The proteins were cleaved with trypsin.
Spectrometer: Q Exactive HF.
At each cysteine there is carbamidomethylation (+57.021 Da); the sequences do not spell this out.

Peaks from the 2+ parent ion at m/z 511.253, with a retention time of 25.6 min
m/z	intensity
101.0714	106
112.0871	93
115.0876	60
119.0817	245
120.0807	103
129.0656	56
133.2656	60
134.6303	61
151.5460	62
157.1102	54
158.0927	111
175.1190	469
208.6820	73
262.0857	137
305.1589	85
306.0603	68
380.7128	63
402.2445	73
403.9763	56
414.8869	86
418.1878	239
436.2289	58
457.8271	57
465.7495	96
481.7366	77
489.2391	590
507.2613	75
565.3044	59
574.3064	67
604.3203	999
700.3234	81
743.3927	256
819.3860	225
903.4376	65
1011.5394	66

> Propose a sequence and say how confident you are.
TCRPGQFR (confidence 99%)

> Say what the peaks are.
m/z 101.0714: imm. Q
m/z 112.0871: imm. R-NH3
m/z 120.0807: imm. F
m/z 157.1102: y1-H2O
m/z 158.0927: y1-NH3
m/z 175.1190: y1
m/z 262.0857: b2
m/z 305.1589: y2-NH3
m/z 380.7128: y6(2+)
m/z 418.1878: b3
m/z 507.2613: y4
m/z 604.3203: y5
m/z 700.3234: b6
m/z 743.3927: y6-NH3
m/z 903.4376: y7-NH3

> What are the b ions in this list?
b2, b3 and b6.